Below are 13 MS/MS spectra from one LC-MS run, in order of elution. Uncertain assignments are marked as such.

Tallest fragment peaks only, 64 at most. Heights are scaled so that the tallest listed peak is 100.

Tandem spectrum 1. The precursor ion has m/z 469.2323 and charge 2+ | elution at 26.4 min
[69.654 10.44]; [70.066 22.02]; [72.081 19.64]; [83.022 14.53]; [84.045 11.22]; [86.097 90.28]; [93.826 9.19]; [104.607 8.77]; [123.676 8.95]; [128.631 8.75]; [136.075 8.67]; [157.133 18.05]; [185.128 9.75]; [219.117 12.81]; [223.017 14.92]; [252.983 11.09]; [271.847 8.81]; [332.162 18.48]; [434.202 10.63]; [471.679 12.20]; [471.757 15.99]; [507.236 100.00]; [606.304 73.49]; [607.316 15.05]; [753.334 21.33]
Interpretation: LAM(+15.99)VGGMSR (strong)
Molecular formula: C37H68N12O12S2 | Monoisotopic mass: 936.4521 Da | Share of listed intensity explained: 63% | Protein's organism: Synechocystis sp.
Peak labels:
m/z 507.24: y5
m/z 606.30: y6
m/z 753.33: y7
m/z 185.13: b2
m/z 332.16: b3
m/z 157.13: a2
m/z 72.08: immonium V
m/z 86.10: immonium L/I

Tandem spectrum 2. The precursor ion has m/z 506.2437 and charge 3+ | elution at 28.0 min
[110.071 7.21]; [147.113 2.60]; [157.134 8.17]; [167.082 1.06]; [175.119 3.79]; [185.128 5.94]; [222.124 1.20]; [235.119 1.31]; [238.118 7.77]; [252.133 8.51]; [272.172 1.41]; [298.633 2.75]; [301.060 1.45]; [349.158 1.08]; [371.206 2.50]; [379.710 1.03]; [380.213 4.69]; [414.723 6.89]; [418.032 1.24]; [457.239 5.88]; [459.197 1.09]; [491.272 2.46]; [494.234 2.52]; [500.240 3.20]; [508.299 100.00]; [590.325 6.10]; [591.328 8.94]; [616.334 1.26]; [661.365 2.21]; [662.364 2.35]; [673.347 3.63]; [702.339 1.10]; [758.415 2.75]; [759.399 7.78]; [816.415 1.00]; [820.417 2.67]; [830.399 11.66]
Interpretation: HSYAHTFGPTVGDK (strong)
Molecular formula: C68H97N19O21 | Monoisotopic mass: 1515.7106 Da | Share of listed intensity explained: 11% | Protein's organism: Synechocystis sp.
Peak labels:
m/z 147.11: y1
m/z 616.33: y6
m/z 673.35: y7
m/z 820.42: y8
m/z 459.20: b4
m/z 298.63: b5 2+
m/z 349.16: b6 2+
m/z 500.24: prec-H2O 3+
m/z 110.07: immonium H

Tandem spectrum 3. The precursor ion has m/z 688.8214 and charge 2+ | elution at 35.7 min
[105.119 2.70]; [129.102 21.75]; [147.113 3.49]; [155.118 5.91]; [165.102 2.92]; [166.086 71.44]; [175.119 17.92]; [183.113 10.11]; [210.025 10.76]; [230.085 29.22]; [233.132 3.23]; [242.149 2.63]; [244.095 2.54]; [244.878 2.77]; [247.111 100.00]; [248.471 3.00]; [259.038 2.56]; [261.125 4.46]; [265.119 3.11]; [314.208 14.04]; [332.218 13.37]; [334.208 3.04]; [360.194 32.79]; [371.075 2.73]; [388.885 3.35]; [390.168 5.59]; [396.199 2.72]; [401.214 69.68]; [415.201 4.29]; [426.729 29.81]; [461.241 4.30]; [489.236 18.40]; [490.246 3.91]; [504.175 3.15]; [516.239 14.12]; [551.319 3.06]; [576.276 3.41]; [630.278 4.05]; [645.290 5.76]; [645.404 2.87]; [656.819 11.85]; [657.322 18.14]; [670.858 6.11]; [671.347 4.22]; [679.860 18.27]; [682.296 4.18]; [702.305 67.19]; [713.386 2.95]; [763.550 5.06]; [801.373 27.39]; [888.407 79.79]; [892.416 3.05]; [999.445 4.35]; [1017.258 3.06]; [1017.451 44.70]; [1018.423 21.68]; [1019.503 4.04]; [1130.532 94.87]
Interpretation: VM(+15.99)LESVGEDPER (very strong)
Molecular formula: C56H93N15O23S | Monoisotopic mass: 1375.6289 Da | Share of listed intensity explained: 66% | Protein's organism: Synechocystis sp.
Peak labels:
m/z 175.12: y1
m/z 401.21: y3
m/z 516.24: y4
m/z 645.29: y5
m/z 702.31: y6
m/z 801.37: y7
m/z 888.41: y8
m/z 1017.45: y9
m/z 1130.53: y10
m/z 247.11: b2
m/z 360.19: b3
m/z 489.24: b4
m/z 576.28: b5
m/z 999.45: y9-H2O
m/z 630.28: y11-H2O 2+
m/z 183.11: b2-CH4SO
m/z 657.32: b6-H2O
m/z 461.24: a4
m/z 656.82: prec-CH4SO 2+
m/z 233.13: int(M(+15.99)L-CO)
m/z 261.13: int(M(+15.99)L)
m/z 390.17: int(M(+15.99)LE)

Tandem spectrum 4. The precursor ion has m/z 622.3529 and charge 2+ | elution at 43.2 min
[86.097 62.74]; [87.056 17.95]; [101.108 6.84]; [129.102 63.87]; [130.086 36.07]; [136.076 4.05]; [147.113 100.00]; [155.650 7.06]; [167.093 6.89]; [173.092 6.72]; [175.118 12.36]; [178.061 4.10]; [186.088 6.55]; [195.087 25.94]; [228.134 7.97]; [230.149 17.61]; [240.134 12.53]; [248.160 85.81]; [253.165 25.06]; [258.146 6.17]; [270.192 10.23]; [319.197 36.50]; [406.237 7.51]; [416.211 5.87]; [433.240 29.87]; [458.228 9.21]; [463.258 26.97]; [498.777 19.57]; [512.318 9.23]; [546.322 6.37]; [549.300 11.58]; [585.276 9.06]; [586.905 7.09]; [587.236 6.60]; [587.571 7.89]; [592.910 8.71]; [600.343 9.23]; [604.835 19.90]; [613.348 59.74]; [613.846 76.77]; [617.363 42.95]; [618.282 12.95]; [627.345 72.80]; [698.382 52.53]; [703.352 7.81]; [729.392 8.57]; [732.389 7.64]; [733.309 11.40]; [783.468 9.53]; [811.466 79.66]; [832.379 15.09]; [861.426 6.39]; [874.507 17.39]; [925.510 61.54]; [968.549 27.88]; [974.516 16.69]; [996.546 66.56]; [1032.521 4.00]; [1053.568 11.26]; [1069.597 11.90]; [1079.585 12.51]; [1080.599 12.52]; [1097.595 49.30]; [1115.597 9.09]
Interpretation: LRIEDALNATK (weak); alternatively LRLEDAINATK (weak)
These differ only by I and L, which have the same mass.
Peak labels for the first candidate:
m/z 147.11: y1
m/z 248.16: y2
m/z 319.20: y3
m/z 433.24: y4
m/z 546.32: y5
m/z 617.36: y6
m/z 732.39: y7
m/z 861.43: y8
m/z 974.52: y9
m/z 270.19: b2
m/z 512.32: b4
m/z 627.35: b5
m/z 698.38: b6
m/z 811.47: b7
m/z 406.24: b7 2+
m/z 925.51: b8
m/z 463.26: b8 2+
m/z 996.55: b9
m/z 498.78: b9 2+
m/z 1097.60: b10
m/z 549.30: b10 2+
m/z 129.10: y1-H2O
m/z 130.09: y1-NH3
m/z 230.15: y2-H2O
m/z 416.21: y4-NH3
m/z 253.17: b2-NH3
m/z 1079.59: b10-H2O
m/z 783.47: a7
m/z 968.55: a9
m/z 1069.60: a10
m/z 613.35: prec-H2O 2+
m/z 613.85: prec-NH3 2+
m/z 173.09: int(AT)
m/z 186.09: int(NA)
m/z 228.13: int(LN)
m/z 86.10: immonium L/I
m/z 87.06: immonium N
m/z 101.11: immonium K

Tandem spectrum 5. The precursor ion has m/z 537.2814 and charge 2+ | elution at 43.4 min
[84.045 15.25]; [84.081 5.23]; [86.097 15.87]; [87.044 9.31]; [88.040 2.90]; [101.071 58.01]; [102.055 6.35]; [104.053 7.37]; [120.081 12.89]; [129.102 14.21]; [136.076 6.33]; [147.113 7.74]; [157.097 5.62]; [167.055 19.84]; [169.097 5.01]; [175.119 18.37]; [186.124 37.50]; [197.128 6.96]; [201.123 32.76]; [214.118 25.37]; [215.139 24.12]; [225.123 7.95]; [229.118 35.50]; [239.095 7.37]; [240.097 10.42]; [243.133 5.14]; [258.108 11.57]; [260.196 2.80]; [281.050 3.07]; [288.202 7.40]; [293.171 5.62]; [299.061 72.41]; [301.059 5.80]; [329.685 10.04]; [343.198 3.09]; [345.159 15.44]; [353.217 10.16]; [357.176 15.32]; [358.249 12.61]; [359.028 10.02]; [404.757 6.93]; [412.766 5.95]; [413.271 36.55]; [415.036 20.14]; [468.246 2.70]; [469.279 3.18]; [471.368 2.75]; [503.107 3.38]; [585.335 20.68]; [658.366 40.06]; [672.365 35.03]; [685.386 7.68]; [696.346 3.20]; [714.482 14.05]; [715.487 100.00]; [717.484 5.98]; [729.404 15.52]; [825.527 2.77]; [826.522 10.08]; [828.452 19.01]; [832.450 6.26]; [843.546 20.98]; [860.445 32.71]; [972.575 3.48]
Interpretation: NVMAPAAPFR (strong)
Molecular formula: C48H76N14O12S | Monoisotopic mass: 1072.5488 Da | Share of listed intensity explained: 21% | Protein's organism: Synechocystis sp.
Peak labels:
m/z 175.12: y1
m/z 658.37: y6
m/z 329.69: y6 2+
m/z 729.40: y7
m/z 860.45: y8
m/z 214.12: b2
m/z 345.16: b3
m/z 186.12: a2
m/z 104.05: immonium M
m/z 120.08: immonium F

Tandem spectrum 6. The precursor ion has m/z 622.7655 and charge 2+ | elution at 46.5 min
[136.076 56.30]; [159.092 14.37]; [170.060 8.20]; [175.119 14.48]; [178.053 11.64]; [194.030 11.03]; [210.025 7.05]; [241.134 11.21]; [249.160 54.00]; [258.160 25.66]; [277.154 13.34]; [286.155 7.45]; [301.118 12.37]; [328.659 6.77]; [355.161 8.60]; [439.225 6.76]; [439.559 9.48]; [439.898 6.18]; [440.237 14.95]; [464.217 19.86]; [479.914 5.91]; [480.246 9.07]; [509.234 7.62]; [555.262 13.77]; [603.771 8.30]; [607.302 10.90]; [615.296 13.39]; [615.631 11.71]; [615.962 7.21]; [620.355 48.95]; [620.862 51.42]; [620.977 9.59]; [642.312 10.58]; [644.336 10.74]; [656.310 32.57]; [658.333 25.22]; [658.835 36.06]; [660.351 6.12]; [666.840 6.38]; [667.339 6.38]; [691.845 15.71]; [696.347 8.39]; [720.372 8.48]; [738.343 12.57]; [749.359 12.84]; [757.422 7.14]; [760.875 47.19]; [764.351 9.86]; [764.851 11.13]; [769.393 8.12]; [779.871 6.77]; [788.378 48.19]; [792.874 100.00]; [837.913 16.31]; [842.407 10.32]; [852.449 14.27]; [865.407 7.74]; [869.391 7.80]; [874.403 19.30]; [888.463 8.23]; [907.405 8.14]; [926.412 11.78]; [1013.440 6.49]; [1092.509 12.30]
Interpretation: GSSSGMMMVAMR (strong)
Molecular formula: C47H85N15O16S4 | Monoisotopic mass: 1243.5182 Da | Share of listed intensity explained: 7% | Protein's organism: Synechocystis sp.
Peak labels:
m/z 175.12: y1
m/z 607.30: y5
m/z 738.34: y6
m/z 869.39: y7
m/z 926.41: y8
m/z 1013.44: y9
m/z 301.12: b4-H2O

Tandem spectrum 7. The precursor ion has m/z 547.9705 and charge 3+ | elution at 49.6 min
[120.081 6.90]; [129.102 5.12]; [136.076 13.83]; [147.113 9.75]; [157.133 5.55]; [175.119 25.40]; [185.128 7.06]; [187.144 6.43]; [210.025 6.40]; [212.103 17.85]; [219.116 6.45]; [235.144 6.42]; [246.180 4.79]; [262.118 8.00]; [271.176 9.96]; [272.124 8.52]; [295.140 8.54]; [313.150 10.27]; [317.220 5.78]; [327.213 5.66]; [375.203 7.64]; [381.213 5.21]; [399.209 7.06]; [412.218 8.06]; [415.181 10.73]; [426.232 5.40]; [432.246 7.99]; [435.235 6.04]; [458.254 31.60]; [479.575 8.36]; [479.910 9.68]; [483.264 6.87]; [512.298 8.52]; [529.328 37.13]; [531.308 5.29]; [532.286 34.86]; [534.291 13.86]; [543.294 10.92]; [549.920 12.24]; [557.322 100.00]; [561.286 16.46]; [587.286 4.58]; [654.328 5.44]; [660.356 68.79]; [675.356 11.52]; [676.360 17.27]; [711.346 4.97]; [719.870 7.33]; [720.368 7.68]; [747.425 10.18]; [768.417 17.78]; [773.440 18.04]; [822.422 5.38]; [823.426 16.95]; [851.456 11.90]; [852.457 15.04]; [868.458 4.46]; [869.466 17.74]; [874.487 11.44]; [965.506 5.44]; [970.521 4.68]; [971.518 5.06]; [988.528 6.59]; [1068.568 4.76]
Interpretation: RVAMVPNTIVEDAVK (very strong)
Molecular formula: C71H124N20O22S | Monoisotopic mass: 1640.8920 Da | Share of listed intensity explained: 60% | Protein's organism: Synechocystis sp.
Peak labels:
m/z 147.11: y1
m/z 246.18: y2
m/z 317.22: y3
m/z 432.25: y4
m/z 561.29: y5
m/z 660.36: y6
m/z 773.44: y7
m/z 874.49: y8
m/z 988.53: y9
m/z 543.29: y10 2+
m/z 327.21: b3
m/z 458.25: b4
m/z 557.32: b5
m/z 768.42: b7
m/z 869.47: b8
m/z 435.24: b8 2+
m/z 129.10: y1-H2O
m/z 970.52: y9-H2O
m/z 534.29: y10-H2O 2+
m/z 120.08: b2-NH3 2+
m/z 851.46: b8-H2O
m/z 426.23: b8-H2O 2+
m/z 483.26: b9-NH3 2+
m/z 529.33: a5
m/z 212.10: int(PN)
m/z 295.14: int(PNT-H2O)
m/z 313.15: int(PNT)
m/z 412.22: int(VPNT)
m/z 415.18: int(VEDA)
m/z 971.52: y9-H2O 13C

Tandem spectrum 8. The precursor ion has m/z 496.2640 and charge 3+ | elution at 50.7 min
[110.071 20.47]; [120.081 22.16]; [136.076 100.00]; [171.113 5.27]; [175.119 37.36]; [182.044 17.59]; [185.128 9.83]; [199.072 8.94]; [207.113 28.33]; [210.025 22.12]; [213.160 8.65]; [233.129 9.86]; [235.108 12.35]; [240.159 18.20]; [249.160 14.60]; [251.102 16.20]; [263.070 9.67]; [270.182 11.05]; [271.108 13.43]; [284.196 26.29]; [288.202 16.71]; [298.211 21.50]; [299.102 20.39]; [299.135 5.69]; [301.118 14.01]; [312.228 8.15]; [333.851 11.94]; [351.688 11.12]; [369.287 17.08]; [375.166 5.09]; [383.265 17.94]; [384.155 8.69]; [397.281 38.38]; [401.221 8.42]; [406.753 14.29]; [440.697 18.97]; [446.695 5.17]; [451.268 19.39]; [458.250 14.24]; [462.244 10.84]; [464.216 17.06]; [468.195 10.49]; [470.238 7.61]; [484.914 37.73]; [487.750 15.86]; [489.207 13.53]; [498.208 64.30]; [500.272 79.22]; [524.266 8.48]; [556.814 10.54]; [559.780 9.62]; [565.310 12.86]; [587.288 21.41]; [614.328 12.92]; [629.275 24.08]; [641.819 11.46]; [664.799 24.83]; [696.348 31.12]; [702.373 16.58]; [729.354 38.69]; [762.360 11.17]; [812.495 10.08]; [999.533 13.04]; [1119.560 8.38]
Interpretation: NPYIPTVHLNYR (very strong)
Molecular formula: C69H103N19O18 | Monoisotopic mass: 1485.7728 Da | Share of listed intensity explained: 29% | Protein's organism: Synechocystis sp.
Peak labels:
m/z 175.12: y1
m/z 565.31: y4
m/z 702.37: y5
m/z 351.69: y5 2+
m/z 401.22: y6 2+
m/z 999.53: y8
m/z 500.27: y8 2+
m/z 556.81: y9 2+
m/z 458.25: y11 3+
m/z 375.17: b3
m/z 470.24: b4-H2O
m/z 451.27: int(TVHL)
m/z 110.07: immonium H
m/z 136.08: immonium Y

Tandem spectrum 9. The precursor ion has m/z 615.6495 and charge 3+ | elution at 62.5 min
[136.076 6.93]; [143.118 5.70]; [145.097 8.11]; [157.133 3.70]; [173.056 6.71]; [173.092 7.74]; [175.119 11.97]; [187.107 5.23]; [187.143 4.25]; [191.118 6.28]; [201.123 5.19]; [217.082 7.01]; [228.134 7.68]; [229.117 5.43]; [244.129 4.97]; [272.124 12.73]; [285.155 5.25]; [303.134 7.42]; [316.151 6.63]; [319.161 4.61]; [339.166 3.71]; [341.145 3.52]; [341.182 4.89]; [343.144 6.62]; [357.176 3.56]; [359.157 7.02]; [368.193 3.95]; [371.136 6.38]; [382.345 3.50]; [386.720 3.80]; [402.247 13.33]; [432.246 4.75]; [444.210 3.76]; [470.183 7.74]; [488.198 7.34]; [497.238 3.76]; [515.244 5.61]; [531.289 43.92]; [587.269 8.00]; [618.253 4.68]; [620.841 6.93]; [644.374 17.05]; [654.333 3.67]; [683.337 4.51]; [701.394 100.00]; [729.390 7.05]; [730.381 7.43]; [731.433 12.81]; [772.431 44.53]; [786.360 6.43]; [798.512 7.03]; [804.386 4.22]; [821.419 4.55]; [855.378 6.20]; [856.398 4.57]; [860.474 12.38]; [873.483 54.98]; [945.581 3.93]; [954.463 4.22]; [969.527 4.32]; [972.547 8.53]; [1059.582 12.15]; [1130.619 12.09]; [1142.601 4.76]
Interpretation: GDVSEVQASVTAGIENIR (very strong)
Molecular formula: C76H129N23O30 | Monoisotopic mass: 1843.9276 Da | Share of listed intensity explained: 72% | Protein's organism: Synechocystis sp.
Peak labels:
m/z 175.12: y1
m/z 402.25: y3
m/z 531.29: y4
m/z 644.37: y5
m/z 701.39: y6
m/z 772.43: y7
m/z 386.72: y7 2+
m/z 873.48: y8
m/z 972.55: y9
m/z 1059.58: y10
m/z 1130.62: y11
m/z 173.06: b2
m/z 272.12: b3
m/z 359.16: b4
m/z 488.20: b5
m/z 587.27: b6
m/z 786.36: b8
m/z 620.84: y12-H2O 2+
m/z 341.15: b4-H2O
m/z 855.38: b9-H2O
m/z 244.13: a3
m/z 145.10: int(TA-CO)
m/z 173.09: int(TA)
m/z 187.11: int(VS)
m/z 201.12: int(VT)
m/z 217.08: int(SE)
m/z 228.13: int(VQ)
m/z 229.12: int(EV)
m/z 316.15: int(VSE)
m/z 339.17: int(EVQ-H2O)
m/z 357.18: int(EVQ)
m/z 444.21: int(SEVQ)

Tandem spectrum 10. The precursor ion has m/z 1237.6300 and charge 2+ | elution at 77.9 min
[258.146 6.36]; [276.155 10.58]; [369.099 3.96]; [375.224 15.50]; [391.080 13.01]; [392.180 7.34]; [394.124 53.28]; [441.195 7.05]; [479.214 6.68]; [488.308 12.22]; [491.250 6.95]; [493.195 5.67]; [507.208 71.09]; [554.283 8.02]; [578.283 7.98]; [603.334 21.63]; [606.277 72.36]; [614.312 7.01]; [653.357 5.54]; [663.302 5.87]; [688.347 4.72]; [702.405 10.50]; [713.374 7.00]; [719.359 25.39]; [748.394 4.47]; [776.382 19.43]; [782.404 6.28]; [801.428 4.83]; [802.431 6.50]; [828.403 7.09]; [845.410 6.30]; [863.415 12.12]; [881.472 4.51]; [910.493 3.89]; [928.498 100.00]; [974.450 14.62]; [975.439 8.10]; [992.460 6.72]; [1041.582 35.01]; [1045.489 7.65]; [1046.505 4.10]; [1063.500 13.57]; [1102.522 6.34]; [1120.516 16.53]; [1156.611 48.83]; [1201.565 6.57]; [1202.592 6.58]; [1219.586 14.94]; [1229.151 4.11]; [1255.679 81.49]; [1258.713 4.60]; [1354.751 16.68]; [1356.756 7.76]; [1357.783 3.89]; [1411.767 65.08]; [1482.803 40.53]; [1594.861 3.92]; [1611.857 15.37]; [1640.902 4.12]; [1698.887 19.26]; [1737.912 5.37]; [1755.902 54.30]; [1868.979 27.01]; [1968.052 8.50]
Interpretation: DDYIVLGSEAGVVDLPEVDIVEK (very strong)
Molecular formula: C110H176N24O40 | Monoisotopic mass: 2473.2476 Da | Share of listed intensity explained: 87% | Protein's organism: Synechocystis sp.
Peak labels:
m/z 276.16: y2
m/z 375.22: y3
m/z 488.31: y4
m/z 603.33: y5
m/z 702.41: y6
m/z 928.50: y8
m/z 1041.58: y9
m/z 1156.61: y10
m/z 1255.68: y11
m/z 1354.75: y12
m/z 1411.77: y13
m/z 1482.80: y14
m/z 1611.86: y15
m/z 1698.89: y16
m/z 1755.90: y17
m/z 1868.98: y18
m/z 1968.05: y19
m/z 394.12: b3
m/z 507.21: b4
m/z 606.28: b5
m/z 719.36: b6
m/z 776.38: b7
m/z 863.42: b8
m/z 992.46: b9
m/z 1063.50: b10
m/z 1120.52: b11
m/z 1219.59: b12
m/z 258.15: y2-H2O
m/z 910.49: y8-H2O
m/z 845.41: b8-H2O
m/z 974.45: b9-H2O
m/z 1045.49: b10-H2O
m/z 1201.57: b12-H2O
m/z 479.21: a4
m/z 578.28: a5
m/z 392.18: int(DYI)
m/z 441.20: int(PEVD)
m/z 491.25: int(DYIV)
m/z 554.28: int(PEVDI)

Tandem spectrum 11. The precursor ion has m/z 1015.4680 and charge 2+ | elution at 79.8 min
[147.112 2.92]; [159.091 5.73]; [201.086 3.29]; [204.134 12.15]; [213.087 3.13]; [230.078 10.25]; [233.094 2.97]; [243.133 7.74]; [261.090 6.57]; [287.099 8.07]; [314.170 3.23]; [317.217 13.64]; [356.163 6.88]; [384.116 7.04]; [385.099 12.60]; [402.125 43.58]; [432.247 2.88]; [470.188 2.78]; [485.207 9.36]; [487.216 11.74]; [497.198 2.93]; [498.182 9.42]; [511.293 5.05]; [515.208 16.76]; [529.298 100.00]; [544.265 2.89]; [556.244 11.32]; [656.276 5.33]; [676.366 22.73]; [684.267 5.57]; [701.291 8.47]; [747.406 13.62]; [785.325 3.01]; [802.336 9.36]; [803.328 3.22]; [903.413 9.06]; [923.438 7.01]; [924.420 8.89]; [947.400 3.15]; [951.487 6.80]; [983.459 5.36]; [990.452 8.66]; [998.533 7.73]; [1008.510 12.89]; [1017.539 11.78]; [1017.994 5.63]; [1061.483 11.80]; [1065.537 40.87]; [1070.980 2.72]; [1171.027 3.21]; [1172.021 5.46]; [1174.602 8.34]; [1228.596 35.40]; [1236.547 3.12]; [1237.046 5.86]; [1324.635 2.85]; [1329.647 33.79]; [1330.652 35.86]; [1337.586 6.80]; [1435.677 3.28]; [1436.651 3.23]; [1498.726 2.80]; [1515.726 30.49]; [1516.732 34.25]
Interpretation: DNGDIWTYGGGFAFPDLGK (very strong)
Molecular formula: C94H128N22O29 | Monoisotopic mass: 2028.9218 Da | Share of listed intensity explained: 74% | Protein's organism: Synechocystis sp.
Peak labels:
m/z 147.11: y1
m/z 204.13: y2
m/z 317.22: y3
m/z 432.25: y4
m/z 529.30: y5
m/z 676.37: y6
m/z 747.41: y7
m/z 951.49: y9
m/z 1008.51: y10
m/z 1065.54: y11
m/z 1228.60: y12
m/z 1329.65: y13
m/z 1515.73: y14
m/z 230.08: b2
m/z 287.10: b3
m/z 402.13: b4
m/z 515.21: b5
m/z 701.29: b6
m/z 802.34: b7
m/z 511.29: y5-H2O
m/z 384.12: b4-H2O
m/z 385.10: b4-NH3
m/z 497.20: b5-H2O
m/z 498.18: b5-NH3
m/z 684.27: b6-NH3
m/z 947.40: b8-H2O
m/z 487.22: a5
m/z 213.09: int(PD)
m/z 159.09: immonium W
m/z 1330.65: y13 13C
m/z 1516.73: y14 13C

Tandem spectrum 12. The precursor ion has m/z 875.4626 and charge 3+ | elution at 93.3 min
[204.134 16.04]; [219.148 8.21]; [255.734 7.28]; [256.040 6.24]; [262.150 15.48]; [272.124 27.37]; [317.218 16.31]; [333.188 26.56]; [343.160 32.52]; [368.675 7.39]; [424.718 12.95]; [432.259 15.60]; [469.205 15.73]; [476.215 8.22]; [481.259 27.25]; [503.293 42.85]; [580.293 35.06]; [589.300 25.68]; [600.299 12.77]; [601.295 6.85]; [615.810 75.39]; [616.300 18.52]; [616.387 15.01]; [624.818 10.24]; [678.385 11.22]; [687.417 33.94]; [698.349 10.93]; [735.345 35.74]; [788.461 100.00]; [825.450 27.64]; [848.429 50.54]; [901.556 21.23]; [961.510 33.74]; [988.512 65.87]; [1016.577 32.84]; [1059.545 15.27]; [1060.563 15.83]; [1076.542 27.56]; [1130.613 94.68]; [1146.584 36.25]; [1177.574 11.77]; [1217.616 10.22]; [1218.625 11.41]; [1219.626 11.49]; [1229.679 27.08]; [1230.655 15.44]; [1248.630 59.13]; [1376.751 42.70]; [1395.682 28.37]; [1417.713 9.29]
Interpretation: HGSPVQEILDTAFVNDITAIAVASR (very strong)
Molecular formula: C115H186N32O38 | Monoisotopic mass: 2623.3606 Da | Share of listed intensity explained: 76% | Protein's organism: Synechocystis sp.
Peak labels:
m/z 262.15: y2
m/z 333.19: y3
m/z 432.26: y4
m/z 503.29: y5
m/z 616.39: y6
m/z 687.42: y7
m/z 788.46: y8
m/z 901.56: y9
m/z 1016.58: y10
m/z 1130.61: y11
m/z 1229.68: y12
m/z 1376.75: y13
m/z 735.35: b7
m/z 848.43: b8
m/z 424.72: b8 2+
m/z 961.51: b9
m/z 481.26: b9 2+
m/z 1076.54: b10
m/z 1177.57: b11
m/z 589.30: b11 2+
m/z 1248.63: b12
m/z 624.82: b12 2+
m/z 1395.68: b13
m/z 698.35: b13 2+
m/z 1146.58: b22 2+
m/z 580.29: b11-H2O 2+
m/z 615.81: b12-H2O 2+
m/z 616.30: b12-NH3 2+
m/z 343.16: int(NDI)
m/z 476.22: int(FVND)

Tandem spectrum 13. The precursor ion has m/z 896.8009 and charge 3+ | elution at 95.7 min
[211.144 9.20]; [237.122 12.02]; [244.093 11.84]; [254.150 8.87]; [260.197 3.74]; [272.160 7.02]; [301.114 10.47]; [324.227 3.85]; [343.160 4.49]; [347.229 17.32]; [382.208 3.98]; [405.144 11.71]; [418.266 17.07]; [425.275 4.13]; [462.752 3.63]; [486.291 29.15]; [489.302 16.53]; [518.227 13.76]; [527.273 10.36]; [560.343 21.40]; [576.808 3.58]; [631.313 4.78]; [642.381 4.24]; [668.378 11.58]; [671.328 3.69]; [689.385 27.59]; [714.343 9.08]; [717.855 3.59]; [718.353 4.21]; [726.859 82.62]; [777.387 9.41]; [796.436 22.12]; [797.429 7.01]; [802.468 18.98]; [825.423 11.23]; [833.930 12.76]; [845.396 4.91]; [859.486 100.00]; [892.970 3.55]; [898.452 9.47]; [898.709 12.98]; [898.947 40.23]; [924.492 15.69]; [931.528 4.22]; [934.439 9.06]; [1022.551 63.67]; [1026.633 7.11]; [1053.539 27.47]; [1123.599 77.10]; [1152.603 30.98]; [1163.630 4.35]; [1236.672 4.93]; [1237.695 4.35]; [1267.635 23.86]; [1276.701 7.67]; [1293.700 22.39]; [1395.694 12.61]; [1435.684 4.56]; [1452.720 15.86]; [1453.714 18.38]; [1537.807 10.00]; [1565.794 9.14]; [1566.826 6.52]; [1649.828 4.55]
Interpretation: LPLTGWQQEVDQGLTYGLEAAASIK (strong)
Molecular formula: C121H190N30O39 | Monoisotopic mass: 2687.3806 Da | Share of listed intensity explained: 64% | Protein's organism: Synechocystis sp.
Peak labels:
m/z 260.20: y2
m/z 347.23: y3
m/z 418.27: y4
m/z 489.30: y5
m/z 560.34: y6
m/z 689.39: y7
m/z 802.47: y8
m/z 859.49: y9
m/z 1022.55: y10
m/z 1123.60: y11
m/z 1236.67: y12
m/z 1293.70: y13
m/z 211.14: b2
m/z 324.23: b3
m/z 425.28: b4
m/z 668.38: b6
m/z 796.44: b7
m/z 924.49: b8
m/z 1053.54: b9
m/z 1152.60: b10
m/z 1267.64: b11
m/z 1395.69: b12
m/z 1452.72: b13
m/z 1565.79: b14
m/z 272.16: y6-NH3 2+
m/z 1435.68: b13-NH3
m/z 1649.83: b15-NH3
m/z 1537.81: a14
m/z 244.09: int(DQ)
m/z 301.11: int(DQG)
m/z 343.16: int(VDQ)
m/z 1453.71: b13 13C

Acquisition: Origin (species): Synechocystis sp. PCC 6803 substr. GT-S. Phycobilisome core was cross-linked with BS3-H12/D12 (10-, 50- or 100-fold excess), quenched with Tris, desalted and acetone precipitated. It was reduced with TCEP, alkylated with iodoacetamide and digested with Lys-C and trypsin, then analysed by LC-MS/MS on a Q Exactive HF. Conditions of this sample: treatment: BS3 chemical cross-linking. Digestion was done with trypsin. For these measurements the instrument was Q Exactive HF.